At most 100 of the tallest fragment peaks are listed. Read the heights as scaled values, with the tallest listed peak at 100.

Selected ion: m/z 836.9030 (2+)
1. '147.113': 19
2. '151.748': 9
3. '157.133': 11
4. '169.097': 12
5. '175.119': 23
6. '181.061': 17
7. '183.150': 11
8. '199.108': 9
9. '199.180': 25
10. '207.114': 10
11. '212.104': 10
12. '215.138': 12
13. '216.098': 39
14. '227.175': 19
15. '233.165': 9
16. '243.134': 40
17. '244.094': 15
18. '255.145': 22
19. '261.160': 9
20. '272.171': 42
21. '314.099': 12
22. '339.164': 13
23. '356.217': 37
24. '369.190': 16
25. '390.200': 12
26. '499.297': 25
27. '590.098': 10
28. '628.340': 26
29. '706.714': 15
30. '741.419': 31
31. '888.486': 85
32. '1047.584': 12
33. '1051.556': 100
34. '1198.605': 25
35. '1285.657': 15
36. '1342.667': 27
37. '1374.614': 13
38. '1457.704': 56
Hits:
- SQDGSFYFLELNPR, 0.99
PTMs: none; Chemical formula: C76H109N19O24; Precursor mass error: +1.3 ppm; Explained intensity: 74%; Bonds covered: 10 of 13; From protein: Acetyl-CoA carboxylase 1 (ACACA, Q13085); Residues: 428-441; Species: Homo sapiens; Measured neutral mass: 1671.791 Da; Peptide ends: one end was not made by the enzyme; Order taken from the database: S1-Q2, S5-F6, L11-N12
Fragment matches:
y1+ 175.12
internal NP 212.10
internal LE-CO 215.14
b2+ 216.10
internal FL-CO 233.17
internal LE 243.13
internal QD 244.09
y2-NH3+ 255.15
internal FL 261.16
y2+ 272.17
b3-NH3+ 314.10
internal LEL 356.22
y3-NH3+ 369.19
internal FLE 390.20
y4+ 499.30
y5+ 628.34
y6+ 741.42
y7+ 888.49
y8+ 1051.56
y10+ 1285.66
y11+ 1342.67
y12+ 1457.70

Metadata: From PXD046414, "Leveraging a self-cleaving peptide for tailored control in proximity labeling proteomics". The sample was prepared from Homo sapiens. Sample conditions: material: cells; extract: streptavidin pull-down of biotinylated proteins. Enzyme: trypsin. MS/MS acquired on Q Exactive HF. Peaks come from MaxQuant's processed lists, in which most multiply charged fragments are given as 1+.